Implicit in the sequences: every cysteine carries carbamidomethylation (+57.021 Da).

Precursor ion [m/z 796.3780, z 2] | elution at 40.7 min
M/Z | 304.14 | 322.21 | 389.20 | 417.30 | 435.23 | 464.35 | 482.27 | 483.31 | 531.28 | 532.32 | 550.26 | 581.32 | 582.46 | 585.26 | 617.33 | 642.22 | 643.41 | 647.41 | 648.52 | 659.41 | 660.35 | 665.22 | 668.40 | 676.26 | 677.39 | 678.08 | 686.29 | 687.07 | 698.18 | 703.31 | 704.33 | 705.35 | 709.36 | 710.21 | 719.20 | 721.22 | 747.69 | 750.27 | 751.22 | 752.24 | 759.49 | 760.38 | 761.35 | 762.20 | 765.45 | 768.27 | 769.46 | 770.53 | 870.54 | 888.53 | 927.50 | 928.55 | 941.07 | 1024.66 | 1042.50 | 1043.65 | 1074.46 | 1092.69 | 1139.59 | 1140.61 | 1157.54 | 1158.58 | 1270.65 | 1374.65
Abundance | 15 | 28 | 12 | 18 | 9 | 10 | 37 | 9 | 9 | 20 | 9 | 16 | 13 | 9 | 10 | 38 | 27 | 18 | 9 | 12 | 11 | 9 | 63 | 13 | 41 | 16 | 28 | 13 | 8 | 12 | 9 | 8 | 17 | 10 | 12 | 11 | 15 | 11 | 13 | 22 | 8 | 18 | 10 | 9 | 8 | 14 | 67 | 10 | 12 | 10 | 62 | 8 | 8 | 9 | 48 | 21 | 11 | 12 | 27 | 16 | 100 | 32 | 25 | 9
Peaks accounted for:
y4 482.27
y5 +V 581.32
y6 +S 668.40
y7 +T 769.46
y8 +T 870.54
y9 +G 927.50
y10 +D 1042.50
y11 +D 1157.54
y12 +I 1270.65
b3 +GYT 322.21
b4 +I 435.23
b5 +D 550.26
b6 +D 665.22
b13 1374.65
y13-H2O 2+ 677.39
b3-H2O 304.14
b4-H2O 417.30
b5-H2O 532.32
y9 2+ or y4-H2O 464.35
y4 iso1 483.31
y7 iso1 770.53
y9 iso1 928.55
y10 iso1 1043.65
y11 iso1 1158.58
Ranked matches:
* GYTIDDGTTSVYTAK (confidence 99%)
PTMs: none; Precursor mass error: +0.1 ppm; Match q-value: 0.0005; From protein: Glutamate dehydrogenase (TCDM_03103, V5B4M0); Taxon: Trypanosoma cruzi; Stretches of unproven order: G1-T3, Y12-T13, A14-K15

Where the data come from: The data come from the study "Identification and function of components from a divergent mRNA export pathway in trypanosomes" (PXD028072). Sample from Trypanosoma cruzi Dm28c. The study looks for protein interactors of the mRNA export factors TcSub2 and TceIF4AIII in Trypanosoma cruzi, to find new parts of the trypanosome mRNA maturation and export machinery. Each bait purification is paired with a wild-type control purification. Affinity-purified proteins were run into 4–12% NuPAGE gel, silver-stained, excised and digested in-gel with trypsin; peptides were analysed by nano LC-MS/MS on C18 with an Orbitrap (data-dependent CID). Sample conditions: strain: Dm28c; genotype: wild type. The digestion used trypsin. Instrument of acquisition: LTQ Orbitrap XL ETD. MS2 resolution: low (0.5 m/z tolerance).